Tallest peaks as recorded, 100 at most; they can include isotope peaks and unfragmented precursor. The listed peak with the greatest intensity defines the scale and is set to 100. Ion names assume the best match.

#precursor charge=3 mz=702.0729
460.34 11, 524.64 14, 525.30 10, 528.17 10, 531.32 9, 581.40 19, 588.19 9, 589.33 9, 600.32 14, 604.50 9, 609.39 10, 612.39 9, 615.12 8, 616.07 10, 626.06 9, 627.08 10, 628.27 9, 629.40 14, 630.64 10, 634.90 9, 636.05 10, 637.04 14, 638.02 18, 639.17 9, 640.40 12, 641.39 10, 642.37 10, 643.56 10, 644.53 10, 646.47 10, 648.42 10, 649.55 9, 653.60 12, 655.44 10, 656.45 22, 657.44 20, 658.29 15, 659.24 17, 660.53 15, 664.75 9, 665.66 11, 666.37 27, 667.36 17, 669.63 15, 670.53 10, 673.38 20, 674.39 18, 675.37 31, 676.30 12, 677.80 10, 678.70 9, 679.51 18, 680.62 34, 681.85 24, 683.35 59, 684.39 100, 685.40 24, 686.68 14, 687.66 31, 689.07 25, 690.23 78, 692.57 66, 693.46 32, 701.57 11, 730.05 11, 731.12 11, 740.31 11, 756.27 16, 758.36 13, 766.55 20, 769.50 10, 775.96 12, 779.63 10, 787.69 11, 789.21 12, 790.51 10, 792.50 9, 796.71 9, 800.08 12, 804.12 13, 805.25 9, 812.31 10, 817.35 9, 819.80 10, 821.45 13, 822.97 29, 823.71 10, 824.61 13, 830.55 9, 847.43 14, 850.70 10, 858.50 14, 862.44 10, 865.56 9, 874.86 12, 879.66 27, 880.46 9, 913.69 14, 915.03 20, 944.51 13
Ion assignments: 687.66 (b12++); 879.66 (b16++); 460.34 (y4); 830.55 (y8); 531.32 (y5)
Proposed sequence: ELHEEALLLLLVAEAIATR
Conf.: 0.98
Modifications: none | Chemical formula: C95H162N24O29 | Precursor mass error: +1.4 ppm | Bonds covered: 5 of 18 | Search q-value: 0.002 | Measured neutral mass: 2103.197 Da | Order not fixed by the main ion series: E1-L11, A13-E14, A17-R19

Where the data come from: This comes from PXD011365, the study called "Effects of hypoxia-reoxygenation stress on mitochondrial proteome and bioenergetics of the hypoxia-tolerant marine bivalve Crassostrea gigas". The sample derives from Magallana gigas. Digestion protease: trypsin. Fragment masses are of low resolution, good to about 0.5 m/z.